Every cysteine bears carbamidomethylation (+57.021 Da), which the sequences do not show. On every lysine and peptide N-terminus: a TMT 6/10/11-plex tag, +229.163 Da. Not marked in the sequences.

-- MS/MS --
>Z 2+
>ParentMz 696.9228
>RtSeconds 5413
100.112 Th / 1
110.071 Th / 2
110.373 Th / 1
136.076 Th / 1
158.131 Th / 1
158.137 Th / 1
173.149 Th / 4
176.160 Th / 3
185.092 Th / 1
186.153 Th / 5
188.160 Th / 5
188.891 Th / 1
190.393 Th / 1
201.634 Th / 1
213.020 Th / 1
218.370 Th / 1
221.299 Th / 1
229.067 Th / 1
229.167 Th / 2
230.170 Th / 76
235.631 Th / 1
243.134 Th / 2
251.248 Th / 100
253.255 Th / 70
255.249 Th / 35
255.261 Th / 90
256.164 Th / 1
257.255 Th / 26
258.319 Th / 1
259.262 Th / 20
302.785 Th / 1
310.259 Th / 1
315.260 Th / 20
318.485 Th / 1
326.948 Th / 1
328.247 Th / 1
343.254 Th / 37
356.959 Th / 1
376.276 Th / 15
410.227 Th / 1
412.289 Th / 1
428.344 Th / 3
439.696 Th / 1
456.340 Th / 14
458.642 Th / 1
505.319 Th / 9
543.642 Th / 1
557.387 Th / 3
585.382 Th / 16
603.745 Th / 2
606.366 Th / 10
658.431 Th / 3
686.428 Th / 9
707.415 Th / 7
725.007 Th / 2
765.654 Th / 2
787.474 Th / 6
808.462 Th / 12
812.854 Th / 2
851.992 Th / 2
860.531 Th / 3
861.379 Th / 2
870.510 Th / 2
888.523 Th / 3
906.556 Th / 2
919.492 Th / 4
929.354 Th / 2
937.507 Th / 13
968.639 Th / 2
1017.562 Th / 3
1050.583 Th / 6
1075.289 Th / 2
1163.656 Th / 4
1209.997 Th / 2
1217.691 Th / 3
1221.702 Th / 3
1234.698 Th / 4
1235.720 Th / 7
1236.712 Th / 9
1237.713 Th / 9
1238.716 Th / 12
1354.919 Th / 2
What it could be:
#1 LIETTTEK (confident)
PTMs: only the fixed ones
Calculated mass: 1391.8277 Da
Mass error: +2.4 ppm
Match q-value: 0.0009
Precursor neutral mass: 1391.831 Da
Order not fixed by the main ion series: none
Annotated peaks: {"cleaved tag": 230.170, "b1": 343.254, "a1": 315.260, "b3": 585.382, "y1": 376.276, "b2": 456.340, "y6": 937.507, "y5": 808.462, "y3": 606.366, "y2": 505.319, "b4": 686.428, "y4": 707.415, "y7": 1050.583, "b5": 787.474, "y6-H2O": 919.492, "a3": 557.387, "a2": 428.344, "b7": 1017.562, "b6": 888.523, "a4": 658.431, "a6": 860.531, "b6-H2O": 870.510}

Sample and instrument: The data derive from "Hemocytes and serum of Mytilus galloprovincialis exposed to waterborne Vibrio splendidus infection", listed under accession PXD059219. Taxonomy: Mytilus galloprovincialis. Mediterranean mussels were challenged with waterborne Vibrio splendidus for 24 hours and hemolymph proteomes were compared with unchallenged controls. Hemocytes and serum were analysed separately, each as a TMT 10-plex of 5 control and 5 infected pools, fractionated into 8 high-pH fractions. Sample details: run type: fraction series; material: hemocytes; tmt mix: 5 control and 5 Vibrio splendidus infected pools; fraction: high pH fraction 4. The digest was prepared with trypsin. The instrument used was LTQ Orbitrap Elite.